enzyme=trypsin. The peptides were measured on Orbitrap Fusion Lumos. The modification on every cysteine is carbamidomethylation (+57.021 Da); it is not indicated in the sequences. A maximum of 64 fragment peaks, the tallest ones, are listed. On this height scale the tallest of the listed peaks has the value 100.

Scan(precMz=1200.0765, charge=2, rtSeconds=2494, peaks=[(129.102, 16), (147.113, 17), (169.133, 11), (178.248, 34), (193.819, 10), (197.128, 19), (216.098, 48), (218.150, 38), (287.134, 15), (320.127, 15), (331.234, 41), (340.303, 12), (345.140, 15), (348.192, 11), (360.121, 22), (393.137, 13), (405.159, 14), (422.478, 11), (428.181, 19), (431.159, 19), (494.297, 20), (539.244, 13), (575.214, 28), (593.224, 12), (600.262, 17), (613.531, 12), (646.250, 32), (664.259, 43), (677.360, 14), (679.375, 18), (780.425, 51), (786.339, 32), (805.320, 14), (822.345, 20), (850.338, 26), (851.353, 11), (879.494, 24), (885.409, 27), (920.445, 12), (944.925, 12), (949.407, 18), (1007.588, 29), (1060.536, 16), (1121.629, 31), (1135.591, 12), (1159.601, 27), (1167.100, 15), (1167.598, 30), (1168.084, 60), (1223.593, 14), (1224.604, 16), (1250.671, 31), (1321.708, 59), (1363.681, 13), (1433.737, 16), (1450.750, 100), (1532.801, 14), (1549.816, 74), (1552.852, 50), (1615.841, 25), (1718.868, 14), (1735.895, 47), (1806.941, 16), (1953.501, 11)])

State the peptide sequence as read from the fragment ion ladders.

The precursor at m/z 1200.0765, charge 2+, has a neutral mass of 2398.138 Da.

Stepping through the y ions from the C-terminus, beginning from water plus a proton (19.018):
y1 147.113: +128.095 = K
y2 218.150: +71.037 = A
y3 331.234: +113.084 = L/I
y4 494.297: +163.063 = Y
y6 679.375: +185.078 = a gap that may be A + N, or G + Q (this step gives no order)
y7 780.425: +101.050 = T
y8 879.494: +99.069 = V
y9 1007.588: +128.094 = K
y10 1121.629: +114.041 = N
y11 1250.671: +129.042 = E
y12 1321.708: +71.037 = A
y13 1450.750: +129.042 = E
y14 1549.816: +99.066 = V
y15 1735.895: +186.079 = W
y16 1806.941: +71.046 = A
What remains between the final y ion and the whole peptide (MH+)? 592.20 = an unresolved gap

b-ion ladder, read starting at the N-terminus, from a single proton (1.007):
b2 216.098: +215.091 = a gap that may be N + T, or Q + S (this step gives no order)
b3 345.140: +129.042 = E
b5 593.224: +248.084 = a gap that may be M(+15.99) + T (this step gives no order)
b6 664.259: +71.035 = A
b7 850.338: +186.079 = W
b8 949.407: +99.069 = V

Result: [215.091]E[248.084]AWVEAENKVT[185.078]YLAK, incomplete where a mass is shown. Mass does not tell L from I, so L stands for either.

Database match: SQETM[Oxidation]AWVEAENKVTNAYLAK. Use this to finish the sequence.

SQ weighs 215.091, for the gap of 215.091.
TM[Oxidation] weighs 248.083, for the gap of 248.084.
NA weighs 185.080, for the gap of 185.078.
The peptide's calculated mass is 2398.147 Da.

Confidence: 99%
Assignments: 147.11 = y1, 218.15 = y2, 331.23 = y3, 494.30 = y4, 679.38 = y6, 780.43 = y7, 879.49 = y8, 1007.59 = y9, 1121.63 = y10, 1250.67 = y11, 1321.71 = y12, 1450.75 = y13, 1549.82 = y14, 1735.90 = y15, 1806.94 = y16, 216.10 = b2, 345.14 = b3, 593.22 = b5, 664.26 = b6, 850.34 = b7, 949.41 = b8, 129.10 = y1-H2O, 1433.74 = y13-NH3, 1532.80 = y14-NH3, 1718.87 = y15-NH3, 428.18 = b4-H2O, 575.21 = b5-H2O, 600.26 = b6-CH4SO, 646.25 = b6-H2O, 786.34 = b7-CH4SO, 885.41 = b8-CH4SO, 944.93 = b17-NH3++, 822.35 = a7, 1168.08 = precursor-CH4SO++, 287.13 = internal TNA, 320.13 = internal TM[Oxidation]A, 348.19 = internal AYL, 405.16 = internal M[Oxidation]AW